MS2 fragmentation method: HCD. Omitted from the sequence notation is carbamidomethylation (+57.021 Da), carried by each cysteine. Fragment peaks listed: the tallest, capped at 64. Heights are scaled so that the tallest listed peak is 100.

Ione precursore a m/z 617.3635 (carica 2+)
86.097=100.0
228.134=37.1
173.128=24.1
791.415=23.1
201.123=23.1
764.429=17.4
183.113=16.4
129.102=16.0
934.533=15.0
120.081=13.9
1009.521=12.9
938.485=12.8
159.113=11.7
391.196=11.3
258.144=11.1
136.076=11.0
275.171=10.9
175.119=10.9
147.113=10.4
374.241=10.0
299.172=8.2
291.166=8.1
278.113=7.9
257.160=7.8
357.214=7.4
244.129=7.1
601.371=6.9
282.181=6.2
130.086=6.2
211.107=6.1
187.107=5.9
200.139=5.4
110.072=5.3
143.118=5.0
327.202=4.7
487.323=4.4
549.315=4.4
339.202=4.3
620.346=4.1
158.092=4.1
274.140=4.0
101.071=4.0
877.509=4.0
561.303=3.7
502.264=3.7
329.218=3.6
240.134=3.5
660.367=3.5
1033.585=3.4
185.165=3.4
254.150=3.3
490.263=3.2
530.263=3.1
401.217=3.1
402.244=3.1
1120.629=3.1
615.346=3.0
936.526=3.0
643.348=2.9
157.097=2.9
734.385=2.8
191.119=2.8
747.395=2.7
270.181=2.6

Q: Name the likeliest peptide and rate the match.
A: ISVGIYNLVQK, probability 0.99

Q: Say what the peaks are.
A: 86.097 (Imm-L/I); 228.134 (int. NL); 173.128 (a(2)); 201.123 (b(2)); 764.429 (y(6)); 183.113 (b(2)-H2O); 129.102 (y(1)-H2O); 934.533 (y(8)); 159.113 (int. SV-CO); 391.196 (int. IYN); 258.144 (y(2)-NH3); 136.076 (Imm-Y); 275.171 (y(2)); 147.113 (y(1)); 374.241 (y(3)); 278.113 (int. YN); 257.160 (y(2)-H2O); 357.214 (b(4)); 244.129 (int. SVG); 601.371 (y(5)); 282.181 (b(3)-H2O); 130.086 (y(1)-NH3); 187.107 (int. SV); 200.139 (int. NL-CO); 327.202 (int. NLV); 487.323 (y(4)); 339.202 (b(4)-H2O); 101.071 (Imm-Q); 877.509 (y(7)); 329.218 (a(4)); 490.263 (int. YNLV); 1120.629 (y(10)); 615.346 (b(6)-H2O); 157.097 (int. VG); 747.395 (b(7)); 270.181 (int. VGI)

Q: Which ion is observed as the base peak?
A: At m/z 86.097: Imm-L/I, corresponding to the immonium ion of leucine or isoleucine.

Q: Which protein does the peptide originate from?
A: X-ray repair cross-complementing protein 6 (XRCC6, P12956), residues 269 to 279.

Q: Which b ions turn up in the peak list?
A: b2, b4 and b7.

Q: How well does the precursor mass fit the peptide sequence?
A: Calculated m/z: 617.3637; error: -0.3 ppm.